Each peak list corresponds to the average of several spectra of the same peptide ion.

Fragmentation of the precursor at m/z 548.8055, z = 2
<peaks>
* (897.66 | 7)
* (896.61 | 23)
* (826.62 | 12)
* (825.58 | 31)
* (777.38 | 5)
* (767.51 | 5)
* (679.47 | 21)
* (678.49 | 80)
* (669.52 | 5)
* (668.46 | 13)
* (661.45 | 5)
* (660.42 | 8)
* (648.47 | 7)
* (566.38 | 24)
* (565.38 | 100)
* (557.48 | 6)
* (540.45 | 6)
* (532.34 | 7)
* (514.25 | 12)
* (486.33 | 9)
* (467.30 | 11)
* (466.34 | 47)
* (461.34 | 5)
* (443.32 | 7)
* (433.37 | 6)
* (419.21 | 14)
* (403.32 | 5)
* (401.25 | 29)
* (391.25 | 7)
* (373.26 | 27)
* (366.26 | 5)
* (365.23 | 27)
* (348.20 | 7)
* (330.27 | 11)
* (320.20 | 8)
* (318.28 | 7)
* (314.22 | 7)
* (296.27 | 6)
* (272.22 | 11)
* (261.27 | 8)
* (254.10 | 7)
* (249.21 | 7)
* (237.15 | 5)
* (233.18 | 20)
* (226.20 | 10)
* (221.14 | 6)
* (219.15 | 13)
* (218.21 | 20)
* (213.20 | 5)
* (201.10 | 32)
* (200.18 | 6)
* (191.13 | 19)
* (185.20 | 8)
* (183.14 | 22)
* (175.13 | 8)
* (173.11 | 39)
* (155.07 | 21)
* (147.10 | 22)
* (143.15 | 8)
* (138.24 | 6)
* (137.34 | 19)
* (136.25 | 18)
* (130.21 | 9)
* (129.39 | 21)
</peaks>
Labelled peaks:
147.10: y1
173.11: a2
183.14: b2-H2O
200.18: y2-H2O
201.10: b2
218.21: y2
254.10: b3-H2O
272.22: b3
348.20: y3-NH3
365.23: y3
366.26: y3 iso1
391.25: a4
401.25: b4-H2O
419.21: b4
466.34: y4
467.30: y4 iso1
514.25: b5-H2O
532.34: b5
565.38: y5
566.38: y5 iso1
660.42: y6-H2O
678.49: y6
679.47: y6 iso1
825.58: y7
826.62: y7 iso1
896.61: y8
897.66: y8 iso1
Possible peptides:
  EAAFIVTFAK [99%]
Modifications: none
Order taken from the database: E1-A2

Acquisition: This sample is of Zea mays origin. Method used for fragmentation: HCD. The fragment scans are low resolution (about ±0.5 m/z).